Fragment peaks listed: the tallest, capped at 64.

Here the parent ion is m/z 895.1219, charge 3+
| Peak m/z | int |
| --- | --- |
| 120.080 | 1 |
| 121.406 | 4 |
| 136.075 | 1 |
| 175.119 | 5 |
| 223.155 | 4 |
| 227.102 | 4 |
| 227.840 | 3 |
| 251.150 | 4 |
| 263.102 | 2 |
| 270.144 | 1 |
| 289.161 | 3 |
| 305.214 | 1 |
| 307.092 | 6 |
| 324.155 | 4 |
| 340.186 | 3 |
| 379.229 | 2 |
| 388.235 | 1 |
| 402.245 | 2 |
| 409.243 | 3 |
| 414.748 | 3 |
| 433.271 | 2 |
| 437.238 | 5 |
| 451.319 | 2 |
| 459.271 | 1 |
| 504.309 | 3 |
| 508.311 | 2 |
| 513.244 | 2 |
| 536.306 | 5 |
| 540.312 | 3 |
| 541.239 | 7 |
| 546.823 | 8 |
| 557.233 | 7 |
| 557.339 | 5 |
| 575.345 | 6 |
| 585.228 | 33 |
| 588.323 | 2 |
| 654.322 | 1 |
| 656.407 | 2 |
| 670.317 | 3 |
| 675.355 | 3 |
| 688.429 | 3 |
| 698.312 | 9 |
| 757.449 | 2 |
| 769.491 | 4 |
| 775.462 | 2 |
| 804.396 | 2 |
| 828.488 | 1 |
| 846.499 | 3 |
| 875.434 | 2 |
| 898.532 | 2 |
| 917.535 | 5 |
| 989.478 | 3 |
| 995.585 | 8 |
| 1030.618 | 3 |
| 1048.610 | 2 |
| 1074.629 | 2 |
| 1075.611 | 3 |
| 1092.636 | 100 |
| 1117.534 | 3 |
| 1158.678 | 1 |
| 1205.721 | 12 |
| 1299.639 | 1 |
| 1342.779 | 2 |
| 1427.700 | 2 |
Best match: [TMTpro]-QAALSAALQQS[Phospho]LQNAESWINR
Confidence: confident
Modified residues: a TMTpro tag on the N-terminus and phosphorylation on S11
Calculated mass: 2682.3451 Da
Intensity explained: 19%
Bonds covered: 18 of 20
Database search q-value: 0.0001
Species: Homo sapiens
Neutral mass: 2682.344 Da
Fragment annotation: {"b3": 575.345, "b7": 917.535, "b3-H2O": 557.339, "y1": 175.119, "b4": 688.429, "y8": 989.478, "y5": 675.355, "y9": 1117.534, "b2": 504.309, "b6": 846.499, "y2": 289.161, "b8": 1030.618, "b5-H2O": 757.449, "y6": 804.396, "b5": 775.462, "b1": 433.271, "y7": 875.434, "y4": 588.323, "y12-H3PO4": 1427.700, "y3": 402.245, "whole tag": 305.214, "b9": 1158.678, "y11-H3PO4": 1299.639, "b6-H2O": 828.488}

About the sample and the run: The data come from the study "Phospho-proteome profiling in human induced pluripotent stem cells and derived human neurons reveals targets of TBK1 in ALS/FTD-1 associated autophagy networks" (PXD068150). Source species: Homo sapiens. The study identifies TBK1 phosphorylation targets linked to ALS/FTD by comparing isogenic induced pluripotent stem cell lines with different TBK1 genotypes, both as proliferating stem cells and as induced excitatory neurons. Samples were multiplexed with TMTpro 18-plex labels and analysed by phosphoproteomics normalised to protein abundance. Experimental condition: method: TMTpro 18-plex, Orbitrap HCD MS2. The digest was prepared with trypsin. Ion dissociation was performed by HCD.